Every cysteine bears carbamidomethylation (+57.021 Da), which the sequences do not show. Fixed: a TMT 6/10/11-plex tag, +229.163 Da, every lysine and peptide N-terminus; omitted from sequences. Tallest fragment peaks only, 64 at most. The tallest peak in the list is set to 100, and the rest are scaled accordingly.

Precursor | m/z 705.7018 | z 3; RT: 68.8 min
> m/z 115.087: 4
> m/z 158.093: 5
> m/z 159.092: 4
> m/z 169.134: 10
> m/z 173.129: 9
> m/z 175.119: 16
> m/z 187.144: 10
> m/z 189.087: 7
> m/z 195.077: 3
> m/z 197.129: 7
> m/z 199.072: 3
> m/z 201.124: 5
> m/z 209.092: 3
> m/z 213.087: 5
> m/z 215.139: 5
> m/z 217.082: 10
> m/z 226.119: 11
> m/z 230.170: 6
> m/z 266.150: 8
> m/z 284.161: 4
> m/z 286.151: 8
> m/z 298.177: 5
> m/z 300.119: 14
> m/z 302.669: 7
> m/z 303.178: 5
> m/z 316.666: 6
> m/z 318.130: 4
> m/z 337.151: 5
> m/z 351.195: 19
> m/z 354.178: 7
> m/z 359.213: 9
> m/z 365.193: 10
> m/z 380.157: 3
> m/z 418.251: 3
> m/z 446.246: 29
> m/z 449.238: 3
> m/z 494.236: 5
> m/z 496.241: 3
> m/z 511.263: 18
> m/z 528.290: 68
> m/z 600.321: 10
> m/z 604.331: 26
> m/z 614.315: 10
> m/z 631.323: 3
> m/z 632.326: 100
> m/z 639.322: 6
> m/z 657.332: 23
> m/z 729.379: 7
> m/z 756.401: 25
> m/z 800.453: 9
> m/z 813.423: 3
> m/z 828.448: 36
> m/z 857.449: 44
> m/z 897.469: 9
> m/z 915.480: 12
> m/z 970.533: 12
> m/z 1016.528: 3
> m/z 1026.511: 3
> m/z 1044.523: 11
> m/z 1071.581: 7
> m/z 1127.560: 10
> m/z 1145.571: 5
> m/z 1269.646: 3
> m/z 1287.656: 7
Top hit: ESWPVSETLTVEPQQR
Estimated confidence: 0.99
Other candidates: none close
Matched intensity: 87%
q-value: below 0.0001
Species: Drosophila melanogaster
Observed mass: 2114.084 Da
Stretches of unproven order: P13-Q14
Ion assignments:
| m/z | ion |
|---|---|
| 175.119 | y1 |
| 303.178 | y2 |
| 528.290 | y4 |
| 657.332 | y5 |
| 756.401 | y6 |
| 857.449 | y7 |
| 970.533 | y8 |
| 1071.581 | y9 |
| 1287.656 | y11 |
| 359.213 | b1 |
| 446.246 | b2 |
| 632.326 | b3 |
| 729.379 | b4 |
| 828.448 | b5 |
| 915.480 | b6 |
| 1044.523 | b7 |
| 1145.571 | b8 |
| 158.093 | y1-NH3 |
| 286.151 | y2-NH3 |
| 511.263 | y4-NH3 |
| 639.322 | y5-H2O |
| 1269.646 | y11-H2O |
| 614.315 | b3-H2O |
| 897.469 | b6-H2O |
| 1026.511 | b7-H2O |
| 1127.560 | b8-H2O |
| 418.251 | a2 |
| 604.331 | a3 |
| 800.453 | a5 |
| 1016.528 | a7 |
| 169.134 | internal-PV-CO |
| 173.129 | internal-TV-CO |
| 187.144 | internal-TL-CO |
| 189.087 | internal-SE-CO |
| 197.129 | internal-PV |
| 199.072 | internal-SE-H2O |
| 201.124 | internal-TV |
| 215.139 | internal-TL |
| 217.082 | internal-SE |
| 226.119 | internal-PQ |
| 266.150 | internal-PVS-H2O |
| 284.161 | internal-PVS |
| 300.119 | internal-SET-H2O |
| 318.130 | internal-SET |
| 354.178 | internal-PQQ |
| 159.092 | imm W |
| 230.170 | cleaved tag |

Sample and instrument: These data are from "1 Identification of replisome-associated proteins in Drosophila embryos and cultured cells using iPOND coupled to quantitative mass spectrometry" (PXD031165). The analysed material came from Drosophila melanogaster. Digestion protease: trypsin. These are HCD spectra.